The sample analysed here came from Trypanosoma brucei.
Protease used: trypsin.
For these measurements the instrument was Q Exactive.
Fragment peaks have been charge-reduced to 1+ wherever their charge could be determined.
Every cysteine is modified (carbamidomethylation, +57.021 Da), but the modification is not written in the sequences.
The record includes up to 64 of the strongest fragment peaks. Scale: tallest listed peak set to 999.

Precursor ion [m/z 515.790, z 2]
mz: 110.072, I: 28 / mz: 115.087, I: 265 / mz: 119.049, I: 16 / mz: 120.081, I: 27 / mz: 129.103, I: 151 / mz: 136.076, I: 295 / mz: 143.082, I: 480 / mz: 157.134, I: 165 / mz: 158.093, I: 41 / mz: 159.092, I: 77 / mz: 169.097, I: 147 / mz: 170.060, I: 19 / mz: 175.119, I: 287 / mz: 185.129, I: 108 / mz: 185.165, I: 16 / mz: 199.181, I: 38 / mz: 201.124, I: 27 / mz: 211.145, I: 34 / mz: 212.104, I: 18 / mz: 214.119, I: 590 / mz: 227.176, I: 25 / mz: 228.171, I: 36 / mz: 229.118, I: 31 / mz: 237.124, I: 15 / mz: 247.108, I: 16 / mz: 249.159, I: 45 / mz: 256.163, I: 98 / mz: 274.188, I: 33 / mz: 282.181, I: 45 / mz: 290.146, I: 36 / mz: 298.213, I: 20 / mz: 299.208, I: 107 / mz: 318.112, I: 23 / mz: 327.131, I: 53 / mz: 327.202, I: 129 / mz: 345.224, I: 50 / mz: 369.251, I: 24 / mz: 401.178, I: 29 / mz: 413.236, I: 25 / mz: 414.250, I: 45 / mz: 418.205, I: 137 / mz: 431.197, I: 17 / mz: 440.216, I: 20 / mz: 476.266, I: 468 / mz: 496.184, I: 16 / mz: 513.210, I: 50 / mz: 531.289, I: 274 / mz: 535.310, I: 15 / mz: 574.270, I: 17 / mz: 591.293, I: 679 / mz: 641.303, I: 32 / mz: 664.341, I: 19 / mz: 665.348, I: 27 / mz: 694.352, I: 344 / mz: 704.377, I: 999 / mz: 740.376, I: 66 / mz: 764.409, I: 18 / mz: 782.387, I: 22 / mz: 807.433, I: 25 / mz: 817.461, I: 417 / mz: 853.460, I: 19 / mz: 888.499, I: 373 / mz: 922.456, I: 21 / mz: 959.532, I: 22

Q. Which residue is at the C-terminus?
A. Arginine, symbol R.

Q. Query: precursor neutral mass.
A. Evaluating 2 × (m/z − 1.00728) gives 1029.565 Da.

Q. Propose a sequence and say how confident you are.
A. AAALLDMAVR, firm

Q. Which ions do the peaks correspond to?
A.
704.377: y6
591.293: y5
214.119: b3
143.082: b2
476.266: y4
817.461: y7
888.499: y8
175.119: y1
115.087: a2
157.134: internal-AL-CO
327.202: b4
185.129: internal-AL
299.208: a4
345.224: y3
158.093: y1-NH3
199.181: internal-LL-CO
274.188: y2
229.118: internal-LD
201.124: internal-LD-CO
227.176: internal-LL
369.251: internal-AALL
318.112: internal-DMA
959.532: y9
298.213: internal-ALL
431.197: internal-LDMA
574.270: y5-NH3

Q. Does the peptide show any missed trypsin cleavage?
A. No, none.

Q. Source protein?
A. Soluble N-ethylmaleimide sensitive factor (NSF) attachment protein, putative (TB927.1.3110, Q4GYR2), residues 84 to 93.

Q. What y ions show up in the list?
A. y1, y2, y3, y4, y5, y6, y7, y8 and y9.